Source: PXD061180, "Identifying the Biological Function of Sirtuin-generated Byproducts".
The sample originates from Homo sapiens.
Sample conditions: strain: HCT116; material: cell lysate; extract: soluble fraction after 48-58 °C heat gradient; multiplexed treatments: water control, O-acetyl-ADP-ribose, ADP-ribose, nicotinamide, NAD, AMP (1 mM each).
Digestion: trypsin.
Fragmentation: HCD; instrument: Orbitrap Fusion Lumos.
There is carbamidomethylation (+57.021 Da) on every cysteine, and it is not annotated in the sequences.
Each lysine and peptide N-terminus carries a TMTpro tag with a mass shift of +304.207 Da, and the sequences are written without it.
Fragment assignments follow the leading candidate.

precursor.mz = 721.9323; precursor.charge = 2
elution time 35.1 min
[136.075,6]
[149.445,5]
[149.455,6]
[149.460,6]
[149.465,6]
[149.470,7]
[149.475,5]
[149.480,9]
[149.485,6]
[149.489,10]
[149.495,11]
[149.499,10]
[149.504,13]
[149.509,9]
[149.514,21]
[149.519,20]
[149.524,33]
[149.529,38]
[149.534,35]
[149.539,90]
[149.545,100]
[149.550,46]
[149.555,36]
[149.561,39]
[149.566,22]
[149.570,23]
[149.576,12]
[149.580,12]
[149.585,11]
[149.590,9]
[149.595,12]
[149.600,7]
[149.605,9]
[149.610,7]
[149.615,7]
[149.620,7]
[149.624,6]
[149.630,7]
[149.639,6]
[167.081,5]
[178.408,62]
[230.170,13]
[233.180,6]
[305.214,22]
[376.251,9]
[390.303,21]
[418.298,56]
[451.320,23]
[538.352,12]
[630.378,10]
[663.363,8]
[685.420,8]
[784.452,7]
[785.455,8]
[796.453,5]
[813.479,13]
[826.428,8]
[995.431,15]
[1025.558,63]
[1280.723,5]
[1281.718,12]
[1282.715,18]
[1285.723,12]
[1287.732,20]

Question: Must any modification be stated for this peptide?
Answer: Modifications to report: none.

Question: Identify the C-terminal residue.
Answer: Lysine [K].

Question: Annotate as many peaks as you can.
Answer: y1 (451.320); y2 (538.352); y3 (685.420); y4 (813.479); y6 (1025.558); b1 (418.298); b3 (630.378); y4-NH3 (796.453); a1 (390.303); cleaved tag (305.214)

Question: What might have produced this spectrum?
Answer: LPDQFSK (near certain, 98%)